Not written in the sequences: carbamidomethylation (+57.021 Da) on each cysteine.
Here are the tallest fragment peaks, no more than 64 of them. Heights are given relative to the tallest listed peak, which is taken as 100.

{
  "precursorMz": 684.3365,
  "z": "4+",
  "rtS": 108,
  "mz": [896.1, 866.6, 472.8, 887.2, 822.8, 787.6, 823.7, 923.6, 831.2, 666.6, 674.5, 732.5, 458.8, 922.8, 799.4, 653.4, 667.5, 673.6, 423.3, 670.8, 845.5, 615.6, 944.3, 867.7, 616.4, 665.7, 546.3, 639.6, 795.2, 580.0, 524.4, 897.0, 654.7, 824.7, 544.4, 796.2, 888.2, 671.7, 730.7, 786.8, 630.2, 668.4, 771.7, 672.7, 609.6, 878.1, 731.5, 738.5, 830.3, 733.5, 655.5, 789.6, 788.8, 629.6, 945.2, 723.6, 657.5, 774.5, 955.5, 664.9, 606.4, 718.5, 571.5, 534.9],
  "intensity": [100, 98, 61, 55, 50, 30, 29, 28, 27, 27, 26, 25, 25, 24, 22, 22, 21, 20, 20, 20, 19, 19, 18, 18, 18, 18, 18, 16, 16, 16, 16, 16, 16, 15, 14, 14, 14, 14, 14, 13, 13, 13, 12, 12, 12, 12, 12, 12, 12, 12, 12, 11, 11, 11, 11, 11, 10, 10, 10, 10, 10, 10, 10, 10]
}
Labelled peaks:
| m/z | ion |
|---|---|
| 423.3 | y3 +TFR |
| 524.4 | y4 +T |
| 653.4 | y5 +E |
| 896.1 | y15(2+) |
| 845.5 | b7 |
| 472.8 | b8(2+) +V |
| 580.0 | b10(2+) +E[+14.0157]A |
| 887.2 | y15-18(2+) |
Proposed sequence: AHYVLM[+15.9949]NVE[+14.0157]APQEVIDELETTFR
P(correct): 10%
Other contenders: AHYVLM[+15.9949]NVEAPQEVIDELE[+14.0157]TTFR, probability 10%; AHYVLM[+15.9949]NVEAPQEVIDE[+14.0157]LETTFR, probability 10%
Same sequence; the site is what is uncertain.
Measured neutral mass: 2733.317 Da

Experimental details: The peptides come from proteins digested with trypsin. Measurements were performed with LTQ Orbitrap Velos as the instrument. Fragments were measured at unit resolution, so match them within 0.5 m/z.